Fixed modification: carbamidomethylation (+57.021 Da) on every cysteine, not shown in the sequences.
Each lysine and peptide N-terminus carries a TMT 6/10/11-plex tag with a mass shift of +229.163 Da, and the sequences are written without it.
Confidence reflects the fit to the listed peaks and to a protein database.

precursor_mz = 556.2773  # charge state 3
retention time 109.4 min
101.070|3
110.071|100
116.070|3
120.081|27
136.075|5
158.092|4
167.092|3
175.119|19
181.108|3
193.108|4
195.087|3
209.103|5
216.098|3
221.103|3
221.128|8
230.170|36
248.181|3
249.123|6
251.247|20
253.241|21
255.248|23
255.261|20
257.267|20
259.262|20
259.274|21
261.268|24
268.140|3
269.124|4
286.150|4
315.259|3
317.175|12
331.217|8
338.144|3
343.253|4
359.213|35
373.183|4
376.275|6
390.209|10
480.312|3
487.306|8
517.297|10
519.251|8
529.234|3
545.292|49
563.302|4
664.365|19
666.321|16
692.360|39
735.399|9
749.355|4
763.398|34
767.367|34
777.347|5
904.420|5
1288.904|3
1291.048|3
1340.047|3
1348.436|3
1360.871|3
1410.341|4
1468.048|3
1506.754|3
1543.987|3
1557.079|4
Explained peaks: 175.12: y1 +R; 390.21: y3 +SQ; 519.25: y4 +E; 666.32: y5 +F; 767.37: y6 +T; 904.42: y7 +H; 359.21: b1 +E; 545.29: b2 +W; 692.36: b3 +F; 763.40: b4 +A; 158.09: y1-NH3; 286.15: y2-NH3; 373.18: y3-NH3; 749.36: y6-H2O; 331.22: a1; 517.30: a2; 664.37: a3; 735.40: a4; 181.11: int(AH-CO); 209.10: int(AH); 216.10: int(SQ); 221.13: int(TF-CO); 249.12: int(TF); 101.07: Q immonium; 110.07: H immonium; 120.08: F immonium; 230.17: intact tag
ID: EWFAHTFESQR, 0.99
Theoretical neutral mass: 1665.8102 Da
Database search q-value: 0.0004

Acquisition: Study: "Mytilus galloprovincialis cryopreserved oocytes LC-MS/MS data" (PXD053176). Sampled organism(s): Mytilus galloprovincialis. Recorded for this sample: material: oocytes; multiplexed conditions: seawater control, DMSO 1.5 M, ethylene glycol 1.5 M, each cryoprotectant with flash freezing or monitored slow freezing; fraction: 6. The digesting enzyme was trypsin. The experiment used LTQ Orbitrap Elite as its mass spectrometer.